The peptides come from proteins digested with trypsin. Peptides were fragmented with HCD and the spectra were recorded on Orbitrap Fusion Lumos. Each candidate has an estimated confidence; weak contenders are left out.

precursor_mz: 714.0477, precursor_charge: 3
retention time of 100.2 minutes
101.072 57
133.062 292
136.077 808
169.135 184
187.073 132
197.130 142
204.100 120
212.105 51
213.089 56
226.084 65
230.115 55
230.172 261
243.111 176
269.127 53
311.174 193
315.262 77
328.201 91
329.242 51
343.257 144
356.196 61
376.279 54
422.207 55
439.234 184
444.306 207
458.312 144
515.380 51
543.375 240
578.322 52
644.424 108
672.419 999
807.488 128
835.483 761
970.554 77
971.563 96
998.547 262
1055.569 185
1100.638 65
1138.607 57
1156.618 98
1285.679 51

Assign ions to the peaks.
133.062: y(1)
204.100: y(2)
343.257: b(1)
444.306: b(2)
543.375: b(3)
672.419: b(4)
835.483: b(5)
998.547: b(6)
1055.569: b(7)
1156.618: b(8)
187.073: y(2)-NH3
1138.607: b(8)-H2O
315.262: a(1)
515.380: a(3)
644.424: a(4)
807.488: a(5)
970.554: a(6)
169.135: int. PV-CO
197.130: int. PV
212.105: int. TQ-H2O
230.115: int. TQ
243.111: int. NQ
311.174: int. PVN
356.196: int. NQL
439.234: int. PVNQ
101.072: immonium Q
136.077: immonium Y
230.172: tag ion

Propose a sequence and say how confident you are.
{"[+229.1629]-ITVEYYGTQTPVNQLAN": "very strong, 99%"}

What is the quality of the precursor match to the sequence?
The calculated m/z comes out at 714.0423, for an error of +7.6 ppm.

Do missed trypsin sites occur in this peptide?
Missed cleavages: none.